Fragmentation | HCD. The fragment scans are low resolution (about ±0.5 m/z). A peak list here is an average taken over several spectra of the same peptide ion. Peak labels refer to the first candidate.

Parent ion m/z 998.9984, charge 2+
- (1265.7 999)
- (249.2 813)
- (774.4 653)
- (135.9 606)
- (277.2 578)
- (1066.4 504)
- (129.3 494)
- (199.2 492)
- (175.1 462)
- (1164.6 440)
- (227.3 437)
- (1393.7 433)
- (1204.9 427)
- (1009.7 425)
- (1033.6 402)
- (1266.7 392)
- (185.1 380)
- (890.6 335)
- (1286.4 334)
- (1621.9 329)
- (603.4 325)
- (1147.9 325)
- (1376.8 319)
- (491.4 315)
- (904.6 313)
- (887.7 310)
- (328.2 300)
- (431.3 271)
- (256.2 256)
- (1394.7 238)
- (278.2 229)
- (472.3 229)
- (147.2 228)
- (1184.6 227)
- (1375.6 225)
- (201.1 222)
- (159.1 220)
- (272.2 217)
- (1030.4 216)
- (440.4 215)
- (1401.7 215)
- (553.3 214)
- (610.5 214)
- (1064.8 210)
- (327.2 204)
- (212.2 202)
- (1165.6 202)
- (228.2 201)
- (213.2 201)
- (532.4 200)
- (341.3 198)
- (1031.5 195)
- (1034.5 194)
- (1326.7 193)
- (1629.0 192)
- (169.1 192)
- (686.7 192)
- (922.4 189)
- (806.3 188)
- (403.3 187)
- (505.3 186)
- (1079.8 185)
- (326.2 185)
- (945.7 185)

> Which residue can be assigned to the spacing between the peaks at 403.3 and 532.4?
The match is glutamate (E): gap 129.1, residue mass 129.0.

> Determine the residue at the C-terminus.
Arginine, written R.

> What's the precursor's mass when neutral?
1995.982 Da = 2 × (m/z − 1.00728).

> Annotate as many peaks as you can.
* 175.1 = y1
* 403.3 = y3
* 532.4 = y4
* 603.4 = y5
* 904.6 = y8
* 1033.6 = y9
* 1164.6 = y10
* 1265.7 = y11
* 1393.7 = y12
* 1621.9 = y14
* 277.2 = b2
* 491.4 = b4
* 272.2 = y2-H2O
* 1375.6 = y12-H2O
* 1376.8 = b12-H2O
* 249.2 = a2
* 1034.5 = y9 isotope
* 1165.6 = y10 isotope
* 1266.7 = y11 isotope

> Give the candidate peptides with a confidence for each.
{"YIVDLQTMESTIAEIDR": "99%"}

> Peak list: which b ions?
b2 and b4.

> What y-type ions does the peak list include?
y1, y3, y4, y5, y8, y9, y10, y11, y12 and y14.